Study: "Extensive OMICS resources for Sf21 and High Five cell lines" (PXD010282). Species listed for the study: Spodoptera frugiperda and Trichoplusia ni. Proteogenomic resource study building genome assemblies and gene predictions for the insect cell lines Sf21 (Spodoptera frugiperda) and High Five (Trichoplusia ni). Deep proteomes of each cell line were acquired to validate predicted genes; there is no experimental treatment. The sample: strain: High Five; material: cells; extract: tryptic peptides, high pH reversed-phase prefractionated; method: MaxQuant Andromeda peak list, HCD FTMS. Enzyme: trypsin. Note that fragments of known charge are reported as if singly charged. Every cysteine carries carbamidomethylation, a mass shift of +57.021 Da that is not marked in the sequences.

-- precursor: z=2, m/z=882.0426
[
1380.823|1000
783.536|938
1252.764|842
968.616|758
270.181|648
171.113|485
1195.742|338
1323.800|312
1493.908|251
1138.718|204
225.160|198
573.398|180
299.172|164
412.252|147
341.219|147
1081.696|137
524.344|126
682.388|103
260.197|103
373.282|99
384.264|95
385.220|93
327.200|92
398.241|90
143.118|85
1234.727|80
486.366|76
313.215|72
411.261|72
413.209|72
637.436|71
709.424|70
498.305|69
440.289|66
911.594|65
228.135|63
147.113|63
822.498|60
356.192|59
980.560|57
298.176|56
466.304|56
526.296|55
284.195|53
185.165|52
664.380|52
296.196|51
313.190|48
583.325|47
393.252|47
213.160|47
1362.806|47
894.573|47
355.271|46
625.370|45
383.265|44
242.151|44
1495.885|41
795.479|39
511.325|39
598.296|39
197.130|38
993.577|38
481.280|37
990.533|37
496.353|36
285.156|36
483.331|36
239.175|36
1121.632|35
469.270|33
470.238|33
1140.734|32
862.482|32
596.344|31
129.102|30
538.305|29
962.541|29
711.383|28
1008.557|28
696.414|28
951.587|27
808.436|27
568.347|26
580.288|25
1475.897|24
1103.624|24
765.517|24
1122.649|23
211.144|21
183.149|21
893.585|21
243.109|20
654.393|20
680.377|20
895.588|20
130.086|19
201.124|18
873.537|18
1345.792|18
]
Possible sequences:
  VAVLGAGGGIGQPLSLLLK, probability 0.99
Formula: C81H143N21O22
Calculated monoisotopic mass: 1762.0717 Da
Precursor error: -0.6 ppm
Bond coverage: 16 of 18
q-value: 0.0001
Source protein: Malate dehydrogenase (LOC113495992, A0A7E5VRR1)
Protein's organism: Trichoplusia ni
Measured neutral mass: 1762.071 Da
Residues whose order the peaks leave open: V1-A2, P13-L14
Fragment assignments: 129.102 = y1-H2O+, 130.086 = y1-NH3+, 143.118 = a2+, 147.113 = y1+, 171.113 = b2+, 183.149 = int(PL-CO), 185.165 = int(VL-CO), 201.124 = int(LS), 211.144 = int(PL), 213.160 = int(VL), 228.135 = int(GGI), 242.151 = int(LGA), 243.109 = int(GAGG), 260.197 = y2+, 270.181 = b3+, 284.195 = int(AVL), 285.156 = int(GGGI), 298.176 = int(PLS), 299.172 = int(IGQ), 341.219 = int(AVLG), 355.271 = y3-H2O+, 356.192 = int(GIGQ), 373.282 = y3+, 383.265 = b4+, 411.261 = int(PLSL), 440.289 = b5+, 483.331 = a6+, 486.366 = y4+, 511.325 = b6+, 524.344 = int(PLSLL), 568.347 = b7+, 573.398 = y5+, 625.370 = b8+, 654.393 = a9+, 664.380 = b9-H2O+, 682.388 = b9+, 783.536 = y7+, 795.479 = b10+, 873.537 = parent-NH3++, 893.585 = y8-H2O+, 894.573 = y8-NH3+, 911.594 = y8+, 951.587 = y9-NH3+, 962.541 = b12-H2O+, 968.616 = y9+, 980.560 = b12+, 1081.696 = y10+, 1138.718 = y11+, 1195.742 = y12+, 1252.764 = y13+, 1323.800 = y14+, 1362.806 = y15-H2O+, 1380.823 = y15+, 1475.897 = y16-H2O+, 1493.908 = y16+